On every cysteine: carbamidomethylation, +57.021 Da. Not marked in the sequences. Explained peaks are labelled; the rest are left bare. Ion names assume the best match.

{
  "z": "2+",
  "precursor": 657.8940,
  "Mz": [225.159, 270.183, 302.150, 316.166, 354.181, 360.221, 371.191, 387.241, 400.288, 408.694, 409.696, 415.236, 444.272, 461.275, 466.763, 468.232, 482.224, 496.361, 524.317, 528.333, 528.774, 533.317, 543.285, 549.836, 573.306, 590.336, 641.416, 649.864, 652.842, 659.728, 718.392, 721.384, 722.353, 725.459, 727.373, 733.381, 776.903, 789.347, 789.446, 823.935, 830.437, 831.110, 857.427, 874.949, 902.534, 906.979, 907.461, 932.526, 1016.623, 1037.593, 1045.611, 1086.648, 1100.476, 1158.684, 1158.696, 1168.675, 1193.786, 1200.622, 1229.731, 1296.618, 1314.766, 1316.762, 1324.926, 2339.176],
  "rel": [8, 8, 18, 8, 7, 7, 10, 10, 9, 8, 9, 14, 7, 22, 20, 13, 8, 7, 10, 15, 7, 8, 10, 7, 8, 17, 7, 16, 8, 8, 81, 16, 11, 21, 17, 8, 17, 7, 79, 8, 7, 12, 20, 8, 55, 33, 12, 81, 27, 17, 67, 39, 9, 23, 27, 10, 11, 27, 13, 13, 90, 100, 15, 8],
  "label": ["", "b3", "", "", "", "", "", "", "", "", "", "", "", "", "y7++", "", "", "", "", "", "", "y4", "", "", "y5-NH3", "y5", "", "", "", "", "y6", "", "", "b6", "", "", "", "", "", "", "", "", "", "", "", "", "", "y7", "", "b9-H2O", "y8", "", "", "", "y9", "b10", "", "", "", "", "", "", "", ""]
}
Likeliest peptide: GVIIK[hydroxyisobutyryl]QGCLLK
Probability correct: 0.90
PTMs: hydroxyisobutyrylation on K5
Monoisotopic mass: 1313.7741 Da
Precursor error: -0.5 ppm
Bonds covered: 7 of 10
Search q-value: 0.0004
Protein's organism: Mus musculus
Stretches of unproven order: G1-V2, C8-L10

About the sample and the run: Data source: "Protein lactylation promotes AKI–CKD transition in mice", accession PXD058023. Sample organism: Mus musculus. Sample details: material: kidney. Enzyme: trypsin. Instrument | timsTOF Pro. Fragment peaks have been charge-reduced to 1+ wherever their charge could be determined.